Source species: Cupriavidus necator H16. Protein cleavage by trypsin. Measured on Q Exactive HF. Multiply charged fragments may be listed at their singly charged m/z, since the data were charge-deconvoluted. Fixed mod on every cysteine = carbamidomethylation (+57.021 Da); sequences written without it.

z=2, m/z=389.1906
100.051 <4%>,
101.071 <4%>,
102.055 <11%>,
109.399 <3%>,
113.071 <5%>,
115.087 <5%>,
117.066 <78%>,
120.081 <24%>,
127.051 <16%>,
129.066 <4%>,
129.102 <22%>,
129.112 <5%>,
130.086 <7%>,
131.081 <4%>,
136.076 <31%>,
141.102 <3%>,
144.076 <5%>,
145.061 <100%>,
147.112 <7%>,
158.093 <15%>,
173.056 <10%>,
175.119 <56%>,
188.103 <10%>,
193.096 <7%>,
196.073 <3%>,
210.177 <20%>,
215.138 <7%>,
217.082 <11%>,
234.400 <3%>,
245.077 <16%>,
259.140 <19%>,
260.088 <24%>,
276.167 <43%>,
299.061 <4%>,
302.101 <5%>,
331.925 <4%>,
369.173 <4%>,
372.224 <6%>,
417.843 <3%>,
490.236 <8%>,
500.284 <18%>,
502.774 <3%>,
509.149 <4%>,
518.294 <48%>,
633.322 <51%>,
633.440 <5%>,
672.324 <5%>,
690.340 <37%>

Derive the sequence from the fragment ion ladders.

Precursor (2+) at m/z 389.1906: neutral mass 776.367 Da.

From a start of water plus a proton (19.018), the y ions read from the C-terminal end:
y1 175.119: +156.101 = R
y2 276.167: +101.048 = T
y4 518.294: +242.127 = a gap consistent with E + L/I, or K + N
y5 633.322: +115.028 = D
y6 690.340: +57.018 = G
From the final y ion to the full peptide (MH+): 87.03 = S

Starting from a proton (1.007), the b series reads from the N-terminus:
b2 145.061: +144.054 = a gap consistent with G + S
b3 260.088: +115.027 = D

So far the sequence reads SGD[242.127 Da]TR, with masses in place of the unread parts.

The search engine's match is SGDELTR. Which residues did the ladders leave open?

Gap 242.127 -> EL (242.127)
Whole peptide: calculated 776.366 Da, measured 776.367.

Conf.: 0.99
Peak annotations: b2+ at 145.061, a2+ at 117.066, y1+ at 175.119, y5+ at 633.322, y4+ at 518.294, y2+ at 276.167, y6+ at 690.340, b3+ at 260.088, y2-NH3+ at 259.140, y4-H2O+ at 500.284, b2-H2O+ at 127.051, DE internal at 245.077, y1-NH3+ at 158.093, immonium E at 102.055, DE-CO internal at 217.082, GD internal at 173.056, LT internal at 215.138, y3-NH3+ at 372.224, GDE internal at 302.101